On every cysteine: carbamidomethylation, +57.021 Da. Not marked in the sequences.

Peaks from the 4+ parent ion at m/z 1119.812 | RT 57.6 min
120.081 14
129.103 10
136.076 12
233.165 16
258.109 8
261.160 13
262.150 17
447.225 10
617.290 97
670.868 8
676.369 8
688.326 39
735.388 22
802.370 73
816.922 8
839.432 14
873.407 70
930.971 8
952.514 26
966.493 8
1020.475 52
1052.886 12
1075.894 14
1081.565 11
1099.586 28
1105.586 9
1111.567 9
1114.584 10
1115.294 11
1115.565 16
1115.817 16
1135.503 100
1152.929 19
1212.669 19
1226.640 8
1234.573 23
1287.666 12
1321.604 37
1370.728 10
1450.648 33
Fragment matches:
m/z 262.150: y2
m/z 617.290: y5
m/z 688.326: y6
m/z 802.370: y7
m/z 873.407: y8
m/z 1020.475: y9
m/z 1135.503: y10
m/z 1234.573: y11
m/z 1321.604: y12
m/z 1450.648: y13
m/z 261.160: b2
m/z 447.225: b4
m/z 676.369: b6
m/z 839.432: b7
m/z 952.514: b8
m/z 1099.586: b9
m/z 1212.669: b10
m/z 670.868: b11^2+
m/z 735.388: b12^2+
m/z 816.922: b13^2+
m/z 930.971: b15^2+
m/z 966.493: b16^2+
m/z 1081.565: b27^3+
m/z 1114.584: b28^3+
m/z 1152.929: b29^3+
m/z 233.165: a2
m/z 1115.565: precursor-NH3^4+
m/z 258.109: QE internal
m/z 120.081: Imm-F
m/z 136.076: Imm-Y
m/z 1115.817: precursor-NH3^4+ M+1
Match: LFGEKTYLFLQEYLDAIKKFYQTSVESVDFANAPEESR
Posterior probability: 99%
PTMs: none
Monoisotopic mass: 4475.2213 Da
Share of listed intensity explained: 90%
Cleavages seen: 22 of 37

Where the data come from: This sample is of Homo sapiens origin. Cleaved with trypsin. Spectra were acquired by HCD fragmentation.